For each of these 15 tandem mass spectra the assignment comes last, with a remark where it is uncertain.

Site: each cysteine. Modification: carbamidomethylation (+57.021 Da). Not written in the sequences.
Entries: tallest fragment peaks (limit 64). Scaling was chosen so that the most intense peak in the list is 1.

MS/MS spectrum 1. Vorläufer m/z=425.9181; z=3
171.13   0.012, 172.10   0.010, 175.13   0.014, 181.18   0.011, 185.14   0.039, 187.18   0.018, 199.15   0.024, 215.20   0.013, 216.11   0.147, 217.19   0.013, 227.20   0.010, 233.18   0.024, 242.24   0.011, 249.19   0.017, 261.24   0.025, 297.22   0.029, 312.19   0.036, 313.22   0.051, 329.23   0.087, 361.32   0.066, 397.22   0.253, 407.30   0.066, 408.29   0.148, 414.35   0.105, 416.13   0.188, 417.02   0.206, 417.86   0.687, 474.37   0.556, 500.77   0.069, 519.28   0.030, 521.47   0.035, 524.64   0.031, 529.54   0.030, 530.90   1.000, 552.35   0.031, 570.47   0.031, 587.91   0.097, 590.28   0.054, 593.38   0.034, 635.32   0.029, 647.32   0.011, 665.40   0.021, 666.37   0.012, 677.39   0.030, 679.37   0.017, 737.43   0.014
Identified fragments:
185.14  y_1
593.38  y_5
297.22  y_5^2+
361.32  y_6^2+
417.86  y_7^2+
474.37  y_8^2+
530.90  y_9^2+
587.91  y_10^2+
216.11  b_2
329.23  b_3
199.15  b_2-NH3
312.19  b_3-NH3
665.40  b_6-H2O
414.35  a_4
Call: TNLLLQAHLSR[+10.0083], probability 0.99
Theoretical neutral mass: 1274.7334 Da | Protein's organism: Homo sapiens | Stretches of unproven order: A7-S10

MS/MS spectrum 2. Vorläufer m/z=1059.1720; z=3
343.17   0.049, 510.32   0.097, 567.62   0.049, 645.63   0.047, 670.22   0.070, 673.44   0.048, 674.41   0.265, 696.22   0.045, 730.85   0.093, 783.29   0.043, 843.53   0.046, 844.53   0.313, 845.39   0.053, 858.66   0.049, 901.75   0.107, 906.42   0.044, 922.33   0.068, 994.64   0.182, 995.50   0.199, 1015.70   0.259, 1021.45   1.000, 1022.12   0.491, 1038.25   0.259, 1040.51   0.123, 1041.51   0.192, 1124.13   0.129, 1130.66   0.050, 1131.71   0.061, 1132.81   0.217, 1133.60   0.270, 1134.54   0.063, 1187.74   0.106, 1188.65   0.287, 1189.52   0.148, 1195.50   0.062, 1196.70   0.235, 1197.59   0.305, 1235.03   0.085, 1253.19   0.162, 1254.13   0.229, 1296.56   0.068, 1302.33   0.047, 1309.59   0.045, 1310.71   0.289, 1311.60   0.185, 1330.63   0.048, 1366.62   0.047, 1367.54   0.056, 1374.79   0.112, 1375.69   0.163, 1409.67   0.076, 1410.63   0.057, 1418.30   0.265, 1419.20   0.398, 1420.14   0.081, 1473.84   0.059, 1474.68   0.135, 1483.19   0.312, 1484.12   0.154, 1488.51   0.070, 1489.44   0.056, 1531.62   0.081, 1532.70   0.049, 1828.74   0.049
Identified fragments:
343.17  y_2
510.32  y_8^2+
674.41  y_12^2+
730.85  y_13^2+
844.53  y_15^2+
901.75  y_16^2+
1132.81  y_19^2+
1310.71  y_22^2+
1483.19  y_25^2+
1531.62  y_26^2+
670.22  b_6
783.29  b_7
1040.51  b_9
1187.74  b_10
1488.51  b_12
858.66  b_14^2+
1828.74  b_15
1021.45  b_18^2+
1330.63  y_12-NH3
1124.13  y_19-H2O^2+
1409.67  y_24-H2O^2+
1015.70  y_26-H2O^3+
1489.44  b_12 isotope
Call: LPESENLQEFWDNLIGGVDMVTDDDR[+6.0201]R[+6.0201], probability 0.99
Theoretical neutral mass: 3174.4967 Da | Protein's organism: Homo sapiens | Stretches of unproven order: E3-E5, N13-L14, G16-V18, M20-D25

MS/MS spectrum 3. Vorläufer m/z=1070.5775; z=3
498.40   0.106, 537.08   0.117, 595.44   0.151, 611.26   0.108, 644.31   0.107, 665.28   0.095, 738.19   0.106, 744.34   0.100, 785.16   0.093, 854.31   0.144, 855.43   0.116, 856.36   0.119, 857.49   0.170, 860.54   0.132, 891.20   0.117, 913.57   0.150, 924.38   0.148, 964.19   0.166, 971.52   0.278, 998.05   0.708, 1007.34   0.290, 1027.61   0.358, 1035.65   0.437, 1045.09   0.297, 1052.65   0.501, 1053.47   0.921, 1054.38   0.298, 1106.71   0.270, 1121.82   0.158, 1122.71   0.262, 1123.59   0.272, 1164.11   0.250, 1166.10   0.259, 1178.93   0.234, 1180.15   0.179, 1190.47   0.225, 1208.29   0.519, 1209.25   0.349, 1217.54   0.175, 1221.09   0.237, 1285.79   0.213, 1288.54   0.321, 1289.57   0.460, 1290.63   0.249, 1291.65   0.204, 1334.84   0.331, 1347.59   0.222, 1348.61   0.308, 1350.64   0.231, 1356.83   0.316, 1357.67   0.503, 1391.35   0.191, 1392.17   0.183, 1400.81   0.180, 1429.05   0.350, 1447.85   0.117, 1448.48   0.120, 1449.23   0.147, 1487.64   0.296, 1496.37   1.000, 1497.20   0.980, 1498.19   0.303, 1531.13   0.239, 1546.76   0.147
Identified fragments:
498.40  y_4
611.26  y_5
1122.71  y_10
1178.93  y_21^2+
854.31  b_8
857.49  b_16^2+
1208.29  b_22^2+
1356.83  b_25^2+
595.44  b_6-H2O
1035.65  b_19-H2O^2+
1391.35  b_26-H2O^2+
1447.85  b_27-H2O^2+
Call: VADILTQLLQTDDSAEFNLVNNALLSIFK[+4.0251], probability 0.65

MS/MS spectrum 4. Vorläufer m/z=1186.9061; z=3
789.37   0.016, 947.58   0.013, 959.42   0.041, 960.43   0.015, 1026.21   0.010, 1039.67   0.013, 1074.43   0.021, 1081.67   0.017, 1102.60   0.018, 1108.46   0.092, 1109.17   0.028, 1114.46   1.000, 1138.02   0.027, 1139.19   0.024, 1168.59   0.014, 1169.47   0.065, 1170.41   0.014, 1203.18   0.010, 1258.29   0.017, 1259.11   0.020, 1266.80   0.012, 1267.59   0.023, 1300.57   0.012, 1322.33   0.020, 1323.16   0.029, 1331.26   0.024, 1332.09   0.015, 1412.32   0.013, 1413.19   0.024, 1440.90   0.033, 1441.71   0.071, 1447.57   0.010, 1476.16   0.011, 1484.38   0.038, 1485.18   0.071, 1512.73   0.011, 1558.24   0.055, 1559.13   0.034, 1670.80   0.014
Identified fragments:
959.42  y_8
1074.43  y_9
1267.59  y_21^2+
1331.26  y_22^2+
1485.18  y_25^2+
1558.24  y_26^2+
1114.46  y_28^3+
1138.02  y_29^3+
1169.47  y_10-H2O
1108.46  y_28-H2O^3+
960.43  y_8 isotope
1170.41  y_10-H2O isotope
Call: FAPQFSGYQQQDCQELLAFLLDGLHEDLNR[+6.0201], probability 0.99
Theoretical neutral mass: 3557.6981 Da | Protein's organism: Homo sapiens | Stretches of unproven order: P3-Q4, S6-Y8, Q10-L21, G23-R30

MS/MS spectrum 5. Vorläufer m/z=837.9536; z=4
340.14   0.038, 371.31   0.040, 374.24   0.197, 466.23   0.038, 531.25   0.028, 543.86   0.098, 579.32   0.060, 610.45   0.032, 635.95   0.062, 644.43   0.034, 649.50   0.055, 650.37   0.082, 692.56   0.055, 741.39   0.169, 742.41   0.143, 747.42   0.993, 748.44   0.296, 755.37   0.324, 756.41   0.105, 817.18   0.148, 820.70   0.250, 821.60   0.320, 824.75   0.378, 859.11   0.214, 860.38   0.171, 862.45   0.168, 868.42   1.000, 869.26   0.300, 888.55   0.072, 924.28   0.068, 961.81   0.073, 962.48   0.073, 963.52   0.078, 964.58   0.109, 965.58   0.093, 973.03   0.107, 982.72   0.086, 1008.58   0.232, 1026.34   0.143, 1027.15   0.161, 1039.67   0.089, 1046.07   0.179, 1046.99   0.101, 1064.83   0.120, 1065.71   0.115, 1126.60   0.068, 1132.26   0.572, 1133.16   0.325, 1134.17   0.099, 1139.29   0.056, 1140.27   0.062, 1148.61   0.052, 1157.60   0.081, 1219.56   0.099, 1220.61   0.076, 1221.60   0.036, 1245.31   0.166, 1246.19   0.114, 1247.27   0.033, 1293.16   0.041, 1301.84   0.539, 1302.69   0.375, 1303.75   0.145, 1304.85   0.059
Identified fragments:
466.23  y_4
579.32  y_5
650.37  y_6
747.42  y_7
374.24  y_7^2+
860.38  y_8
543.86  y_10^2+
649.50  y_12^2+
962.48  b_9
1148.61  b_10
1219.56  b_11
1132.26  b_20^2+
755.37  b_20^3+
1245.31  b_22^2+
1301.84  b_23^2+
868.42  b_23^3+
748.44  y_7 isotope
1220.61  b_11 isotope
Call: VLLSLEHGLWAPNLHFHSPNPEIPALLDGR[+6.0201], probability 0.90
Theoretical neutral mass: 3347.7874 Da | Protein's organism: Homo sapiens | Stretches of unproven order: V1-L9, P12-S18, P19-N20, P21-E22, L27-R30

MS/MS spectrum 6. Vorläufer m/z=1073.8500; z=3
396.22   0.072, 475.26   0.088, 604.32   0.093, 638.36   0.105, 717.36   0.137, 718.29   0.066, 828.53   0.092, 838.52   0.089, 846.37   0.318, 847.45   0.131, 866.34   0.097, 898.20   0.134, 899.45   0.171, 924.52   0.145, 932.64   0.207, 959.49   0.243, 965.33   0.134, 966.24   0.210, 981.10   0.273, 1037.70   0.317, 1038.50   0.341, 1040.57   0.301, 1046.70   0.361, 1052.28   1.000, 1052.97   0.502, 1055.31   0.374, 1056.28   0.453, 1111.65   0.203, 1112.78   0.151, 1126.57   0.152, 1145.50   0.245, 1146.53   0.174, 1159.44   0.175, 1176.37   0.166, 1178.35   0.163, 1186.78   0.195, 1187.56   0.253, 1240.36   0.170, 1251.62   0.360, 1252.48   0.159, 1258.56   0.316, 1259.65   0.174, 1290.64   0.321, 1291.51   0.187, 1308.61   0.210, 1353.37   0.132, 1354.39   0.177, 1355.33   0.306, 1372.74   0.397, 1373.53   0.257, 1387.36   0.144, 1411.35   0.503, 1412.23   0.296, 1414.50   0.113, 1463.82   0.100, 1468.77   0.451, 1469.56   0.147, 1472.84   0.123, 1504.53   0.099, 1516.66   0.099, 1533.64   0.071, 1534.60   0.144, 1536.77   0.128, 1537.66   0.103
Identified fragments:
475.26  y_4
604.32  y_5
717.36  y_6
846.37  y_7
959.49  y_8
1145.50  y_10
1258.56  y_11
981.10  b_16^2+
1037.70  b_17^2+
1251.62  b_21^2+
1308.61  b_22^2+
1372.74  b_23^2+
1472.84  b_25^2+
1536.77  b_26^2+
1463.82  b_25-H2O^2+
718.29  y_6 isotope
847.45  y_7 isotope
1146.53  y_10 isotope
1259.65  y_11 isotope
Call: IHESIVM[+15.9949]DLCQVFDQELDALEIETVQK with an M+1 precursor, probability 0.40; IHESIVM[+15.9949]DLCQVFDQ[+0.9840]ELDALEIETVQK, probability 0.25; IHESIVM[+15.9949]DLCQ[+0.9840]VFDQELDALEIETVQK, probability 0.10

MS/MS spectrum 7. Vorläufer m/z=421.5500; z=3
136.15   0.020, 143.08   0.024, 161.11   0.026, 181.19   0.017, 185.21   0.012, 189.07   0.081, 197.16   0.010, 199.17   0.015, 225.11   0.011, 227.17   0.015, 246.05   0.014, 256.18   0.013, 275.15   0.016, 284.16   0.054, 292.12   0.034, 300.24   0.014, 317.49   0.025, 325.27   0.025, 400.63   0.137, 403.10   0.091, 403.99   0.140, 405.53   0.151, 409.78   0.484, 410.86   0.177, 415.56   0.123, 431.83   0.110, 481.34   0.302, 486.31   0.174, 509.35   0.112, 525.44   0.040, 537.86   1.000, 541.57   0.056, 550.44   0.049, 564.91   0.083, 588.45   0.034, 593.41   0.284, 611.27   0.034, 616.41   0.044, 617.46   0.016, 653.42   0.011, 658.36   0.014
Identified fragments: no assignments
Call: unidentified

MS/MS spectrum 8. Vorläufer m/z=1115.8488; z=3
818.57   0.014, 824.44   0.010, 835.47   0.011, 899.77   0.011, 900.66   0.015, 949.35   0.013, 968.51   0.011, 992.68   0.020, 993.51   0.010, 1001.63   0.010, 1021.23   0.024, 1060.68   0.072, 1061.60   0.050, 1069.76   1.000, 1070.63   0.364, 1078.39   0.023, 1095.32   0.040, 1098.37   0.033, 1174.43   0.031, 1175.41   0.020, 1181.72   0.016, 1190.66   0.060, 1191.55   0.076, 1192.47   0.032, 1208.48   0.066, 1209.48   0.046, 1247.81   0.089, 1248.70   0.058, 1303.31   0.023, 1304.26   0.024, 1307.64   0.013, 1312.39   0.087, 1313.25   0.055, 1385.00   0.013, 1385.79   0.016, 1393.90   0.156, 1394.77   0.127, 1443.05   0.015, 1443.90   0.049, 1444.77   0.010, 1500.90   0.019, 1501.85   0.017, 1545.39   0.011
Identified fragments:
992.68  y_18^2+
1021.23  y_19^2+
1069.76  y_20^2+
1247.81  y_23^2+
1312.39  y_24^2+
1393.90  y_25^2+
1095.32  b_10
1208.48  b_11
1060.68  y_20-H2O^2+
1303.31  y_24-H2O^2+
1078.39  b_10-NH3
1191.55  b_11-NH3
1192.47  b_11-NH3 isotope
1209.48  b_11 isotope
Call: SGNSDVYENEIPGGQYTNLHFQAHSMGLGSK[+8.0142], probability 0.90
Theoretical neutral mass: 3344.5248 Da | Protein's organism: Homo sapiens | Stretches of unproven order: S1-V6, N9-E10, G14-K31

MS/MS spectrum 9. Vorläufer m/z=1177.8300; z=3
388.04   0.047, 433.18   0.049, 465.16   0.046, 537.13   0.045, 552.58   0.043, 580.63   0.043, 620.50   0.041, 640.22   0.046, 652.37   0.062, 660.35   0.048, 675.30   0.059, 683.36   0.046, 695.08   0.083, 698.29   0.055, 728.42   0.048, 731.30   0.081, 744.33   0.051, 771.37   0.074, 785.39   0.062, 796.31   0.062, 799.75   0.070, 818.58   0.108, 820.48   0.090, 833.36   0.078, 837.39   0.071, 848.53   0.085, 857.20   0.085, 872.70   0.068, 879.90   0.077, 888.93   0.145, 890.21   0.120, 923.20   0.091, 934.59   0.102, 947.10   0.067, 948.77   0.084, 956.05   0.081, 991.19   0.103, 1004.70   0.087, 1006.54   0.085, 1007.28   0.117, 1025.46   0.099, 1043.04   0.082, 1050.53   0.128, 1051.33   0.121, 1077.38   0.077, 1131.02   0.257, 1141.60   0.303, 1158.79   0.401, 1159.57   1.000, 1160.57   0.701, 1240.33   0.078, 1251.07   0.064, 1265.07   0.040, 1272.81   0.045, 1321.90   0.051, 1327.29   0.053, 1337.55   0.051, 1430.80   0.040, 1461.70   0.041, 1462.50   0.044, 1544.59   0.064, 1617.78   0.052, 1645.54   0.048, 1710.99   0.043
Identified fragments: no assignments
Call: not identified

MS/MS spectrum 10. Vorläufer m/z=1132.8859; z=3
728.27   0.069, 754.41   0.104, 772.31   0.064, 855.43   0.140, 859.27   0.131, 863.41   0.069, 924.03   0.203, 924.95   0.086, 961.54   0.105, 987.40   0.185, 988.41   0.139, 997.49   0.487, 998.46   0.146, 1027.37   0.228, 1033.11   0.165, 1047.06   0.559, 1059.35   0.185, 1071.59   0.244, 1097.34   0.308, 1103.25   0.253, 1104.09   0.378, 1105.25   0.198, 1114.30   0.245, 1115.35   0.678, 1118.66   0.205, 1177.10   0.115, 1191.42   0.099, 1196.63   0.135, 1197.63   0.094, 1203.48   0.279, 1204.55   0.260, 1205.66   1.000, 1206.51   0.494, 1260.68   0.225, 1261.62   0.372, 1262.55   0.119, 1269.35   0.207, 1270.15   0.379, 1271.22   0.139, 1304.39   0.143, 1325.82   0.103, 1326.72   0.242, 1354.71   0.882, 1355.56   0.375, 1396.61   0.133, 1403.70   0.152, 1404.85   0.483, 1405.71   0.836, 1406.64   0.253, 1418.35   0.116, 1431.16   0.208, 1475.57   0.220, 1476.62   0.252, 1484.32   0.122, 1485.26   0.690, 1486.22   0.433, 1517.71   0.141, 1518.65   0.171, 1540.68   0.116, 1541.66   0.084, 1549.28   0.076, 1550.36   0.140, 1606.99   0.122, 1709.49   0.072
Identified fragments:
754.41  y_6
1059.35  y_9
1203.48  y_11
1475.57  y_15
924.03  y_18^2+
997.49  y_19^2+
1177.10  y_22^2+
1205.66  y_23^2+
1354.71  y_26^2+
1485.26  y_28^2+
1549.28  y_29^2+
1606.99  y_30^2+
859.27  b_8
987.40  b_9
1191.42  b_11
1403.70  b_13
961.54  b_17^2+
1097.34  b_21^2+
728.27  b_7-H2O
855.43  y_7 or y_17^2+
1027.37  b_10-NH3 or y_29-H2O^3+
1047.06  y_20^2+ or b_20^2+
988.41  b_9 isotope
1204.55  y_11 isotope
Call: LADQCTGLQGFLVFHSFGGGTGSGFTSLLMER[+6.0201], probability 0.99
Theoretical neutral mass: 3395.6374 Da | Stretches of unproven order: L1-A2, C5-T6, G7-L8, L12-V13, H15-F17, G18-T21, G22-S23, G24-T26, S27-R32

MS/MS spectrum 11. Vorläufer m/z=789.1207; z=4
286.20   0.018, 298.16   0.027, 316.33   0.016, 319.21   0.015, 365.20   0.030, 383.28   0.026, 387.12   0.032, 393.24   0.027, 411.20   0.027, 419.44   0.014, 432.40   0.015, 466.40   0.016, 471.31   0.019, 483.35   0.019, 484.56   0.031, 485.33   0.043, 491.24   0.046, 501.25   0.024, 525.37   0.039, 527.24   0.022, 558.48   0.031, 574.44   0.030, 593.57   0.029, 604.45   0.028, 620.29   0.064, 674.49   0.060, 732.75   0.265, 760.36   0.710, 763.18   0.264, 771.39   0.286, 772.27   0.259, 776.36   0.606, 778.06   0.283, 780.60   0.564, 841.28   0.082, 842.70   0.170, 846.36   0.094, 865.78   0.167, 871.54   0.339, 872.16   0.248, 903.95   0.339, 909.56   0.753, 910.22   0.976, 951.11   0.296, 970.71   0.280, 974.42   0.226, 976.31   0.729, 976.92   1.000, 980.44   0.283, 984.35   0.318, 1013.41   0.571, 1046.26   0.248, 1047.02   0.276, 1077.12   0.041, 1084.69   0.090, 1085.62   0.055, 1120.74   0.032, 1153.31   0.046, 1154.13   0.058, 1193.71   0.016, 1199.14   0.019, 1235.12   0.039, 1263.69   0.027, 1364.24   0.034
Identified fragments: no assignments
Call: no reliable match

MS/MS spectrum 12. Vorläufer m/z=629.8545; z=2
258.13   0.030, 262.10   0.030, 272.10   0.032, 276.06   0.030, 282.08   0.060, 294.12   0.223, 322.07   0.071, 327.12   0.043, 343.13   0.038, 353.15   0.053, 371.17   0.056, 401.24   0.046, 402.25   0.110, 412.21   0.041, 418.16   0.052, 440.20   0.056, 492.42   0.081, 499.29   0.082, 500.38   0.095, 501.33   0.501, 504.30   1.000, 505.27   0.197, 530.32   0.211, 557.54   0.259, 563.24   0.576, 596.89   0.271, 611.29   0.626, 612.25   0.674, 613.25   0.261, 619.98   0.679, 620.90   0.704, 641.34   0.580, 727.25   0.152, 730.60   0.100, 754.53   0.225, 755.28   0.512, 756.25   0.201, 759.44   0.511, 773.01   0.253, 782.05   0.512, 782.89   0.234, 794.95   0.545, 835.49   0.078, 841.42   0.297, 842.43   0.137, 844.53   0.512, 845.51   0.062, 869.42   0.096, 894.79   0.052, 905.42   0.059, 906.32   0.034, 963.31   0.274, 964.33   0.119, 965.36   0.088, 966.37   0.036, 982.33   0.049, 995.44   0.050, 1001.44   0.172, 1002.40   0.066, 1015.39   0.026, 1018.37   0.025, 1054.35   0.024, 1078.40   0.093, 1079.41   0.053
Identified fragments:
294.12  y_2
504.30  y_4
641.34  y_5
754.53  y_6
841.42  y_7
1001.44  y_8
501.33  y_8^2+
258.13  b_3
418.16  b_4
755.28  b_7
1078.40  b_10
276.06  y_2-H2O
412.21  y_7-H2O^2+
492.42  y_8-H2O^2+
727.25  a_7
620.90  precursor-H2O^2+
505.27  y_4 isotope
756.25  b_7 isotope
842.43  y_7 isotope
1002.40  y_8 isotope
1079.41  b_10 isotope
Call: SGICSLHPLLR[+6.0201], probability 0.99
Theoretical neutral mass: 1257.6959 Da | Protein's organism: Homo sapiens | Stretches of unproven order: S1-I3, P8-L9

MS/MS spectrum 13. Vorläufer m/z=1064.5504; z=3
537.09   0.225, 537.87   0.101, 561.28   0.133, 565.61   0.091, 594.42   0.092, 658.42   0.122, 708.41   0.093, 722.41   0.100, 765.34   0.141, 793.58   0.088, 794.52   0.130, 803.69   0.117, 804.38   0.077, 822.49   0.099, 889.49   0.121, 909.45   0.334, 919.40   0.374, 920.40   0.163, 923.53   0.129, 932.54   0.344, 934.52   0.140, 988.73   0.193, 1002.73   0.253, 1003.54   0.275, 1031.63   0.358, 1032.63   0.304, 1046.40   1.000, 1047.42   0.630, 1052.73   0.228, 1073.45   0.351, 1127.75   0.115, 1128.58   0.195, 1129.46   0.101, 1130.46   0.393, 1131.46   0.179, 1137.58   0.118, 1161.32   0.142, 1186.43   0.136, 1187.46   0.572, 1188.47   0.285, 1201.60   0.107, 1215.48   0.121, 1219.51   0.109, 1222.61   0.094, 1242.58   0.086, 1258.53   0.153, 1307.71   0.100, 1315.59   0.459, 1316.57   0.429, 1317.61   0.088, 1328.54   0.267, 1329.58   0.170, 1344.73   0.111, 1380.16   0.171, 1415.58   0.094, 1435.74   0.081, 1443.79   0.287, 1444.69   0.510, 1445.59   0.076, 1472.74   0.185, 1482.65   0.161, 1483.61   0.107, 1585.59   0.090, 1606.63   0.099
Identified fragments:
561.28  y_6
765.34  y_8
822.49  y_9
919.40  y_10
1073.45  y_12
1130.46  y_13
1187.46  y_14
594.42  y_14^2+
1258.53  y_15
1315.59  y_16
658.42  y_16^2+
722.41  y_17^2+
1606.63  y_18
803.69  y_18^2+
932.54  y_21^2+
1215.48  b_10
1328.54  b_11
1415.58  b_12
793.58  b_14^2+
1031.63  b_19^2+
1137.58  b_22^2+
1242.58  b_25^2+
1380.16  b_28^2+
923.53  y_21-H2O^2+
708.41  b_12^2+ or y_7
1344.73  y_28^2+ or b_27^2+
1444.69  b_29^2+ or a_13
1472.74  b_13 or b_30^2+
920.40  y_10 isotope
1131.46  y_13 isotope
1188.47  y_14 isotope
1316.57  y_16 isotope
1329.58  b_11 isotope
Call: K[+4.0251]ELEQVCNPIISGLYQGAGGPGPGGFGAQGPK[+4.0251], probability 0.99
Theoretical neutral mass: 3190.6321 Da | Protein's organism: Homo sapiens | Stretches of unproven order: K1-I10, G13-L14, P21-G22, G27-A28, Q29-K32

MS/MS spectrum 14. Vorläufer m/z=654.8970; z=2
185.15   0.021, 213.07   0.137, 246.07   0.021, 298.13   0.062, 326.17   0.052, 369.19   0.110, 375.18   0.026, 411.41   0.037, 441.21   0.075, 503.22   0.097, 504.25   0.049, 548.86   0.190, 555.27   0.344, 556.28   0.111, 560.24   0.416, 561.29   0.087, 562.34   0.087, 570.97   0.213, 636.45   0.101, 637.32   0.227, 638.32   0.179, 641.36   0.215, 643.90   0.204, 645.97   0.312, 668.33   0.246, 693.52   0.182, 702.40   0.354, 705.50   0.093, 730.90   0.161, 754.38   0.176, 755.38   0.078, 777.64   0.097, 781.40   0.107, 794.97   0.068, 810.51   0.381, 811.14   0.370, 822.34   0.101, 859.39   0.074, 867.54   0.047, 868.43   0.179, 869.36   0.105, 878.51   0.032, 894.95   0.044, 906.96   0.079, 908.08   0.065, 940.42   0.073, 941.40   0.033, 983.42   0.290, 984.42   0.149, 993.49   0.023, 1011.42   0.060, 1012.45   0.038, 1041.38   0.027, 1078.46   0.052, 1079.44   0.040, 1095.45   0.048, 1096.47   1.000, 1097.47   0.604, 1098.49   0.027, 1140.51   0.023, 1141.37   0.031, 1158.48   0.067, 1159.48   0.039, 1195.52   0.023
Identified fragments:
369.19  y_3
555.27  y_4
668.33  y_5
781.40  y_6
868.43  y_7
983.42  y_8
1096.47  y_9
548.86  y_9^2+
1195.52  y_10
213.07  b_2
326.17  b_3
441.21  b_4
641.36  b_6
754.38  b_7
940.42  b_8
1011.42  b_9
1158.48  b_10
1078.46  y_9-H2O
993.49  b_9-H2O
1140.51  b_10-H2O
185.15  a_2
645.97  precursor-H2O^2+
556.28  y_4 isotope
755.38  b_7 isotope
869.36  y_7 isotope
941.40  b_8 isotope
984.42  y_8 isotope
1012.45  b_9 isotope
1097.47  y_9 isotope
1159.48  b_10 isotope
Call: LVLDSIIWAFK[+4.0251], probability 0.99
Theoretical neutral mass: 1307.7791 Da | Protein's organism: Homo sapiens | Stretches of unproven order: none

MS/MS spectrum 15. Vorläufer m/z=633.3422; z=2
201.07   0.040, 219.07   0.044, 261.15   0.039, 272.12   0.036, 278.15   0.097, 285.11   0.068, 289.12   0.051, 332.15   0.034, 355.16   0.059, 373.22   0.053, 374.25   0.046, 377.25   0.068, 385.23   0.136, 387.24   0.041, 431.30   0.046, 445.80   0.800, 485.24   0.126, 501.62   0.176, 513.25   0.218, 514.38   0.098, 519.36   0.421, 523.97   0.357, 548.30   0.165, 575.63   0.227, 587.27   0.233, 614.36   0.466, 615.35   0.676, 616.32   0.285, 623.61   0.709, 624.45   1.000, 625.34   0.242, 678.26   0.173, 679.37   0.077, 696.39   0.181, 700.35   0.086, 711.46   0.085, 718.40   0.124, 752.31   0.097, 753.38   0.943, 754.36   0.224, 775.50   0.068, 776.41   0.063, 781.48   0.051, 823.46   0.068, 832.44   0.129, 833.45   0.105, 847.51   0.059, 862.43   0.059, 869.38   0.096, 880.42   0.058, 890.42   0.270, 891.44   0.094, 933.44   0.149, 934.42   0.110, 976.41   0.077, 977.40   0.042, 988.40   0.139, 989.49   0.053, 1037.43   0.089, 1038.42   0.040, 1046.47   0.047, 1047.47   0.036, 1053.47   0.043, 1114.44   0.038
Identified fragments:
278.15  y_2
377.25  y_3
625.34  y_5
696.39  y_6
753.38  y_7
890.42  y_8
445.80  y_8^2+
1037.43  y_9
519.36  y_9^2+
513.25  b_4
988.40  b_9
261.15  y_2-NH3
678.26  y_6-H2O
201.07  a_2
485.24  a_4
624.45  precursor-H2O^2+
514.38  b_4 isotope
754.36  y_7 isotope
891.44  y_8 isotope
989.49  b_9 isotope
1038.42  y_9 isotope
Call: DLFHGATFVPR[+6.0201], probability 0.99
Theoretical neutral mass: 1264.6660 Da | Protein's organism: Homo sapiens | Stretches of unproven order: D1-L2, T7-F8, P10-R11

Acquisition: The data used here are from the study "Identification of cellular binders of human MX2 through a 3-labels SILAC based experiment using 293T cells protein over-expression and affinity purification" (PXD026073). Taxonomy: Homo sapiens. The study searches for cellular proteins that bind the interferon-induced antiviral protein MX2 in human 293T cells. Tagged MX2, MX1, the MX2 R11-13A mutant, GFP or GFP fused to the MX2 amino-terminal domain, or empty vector were over-expressed in cells labelled by 3-plex SILAC, affinity purified, pooled and compared by binding protein ratios. The digesting enzyme was trypsin. Measurements were performed with LTQ Orbitrap Velos as the instrument. Expect fragment mass errors of up to 0.5 m/z.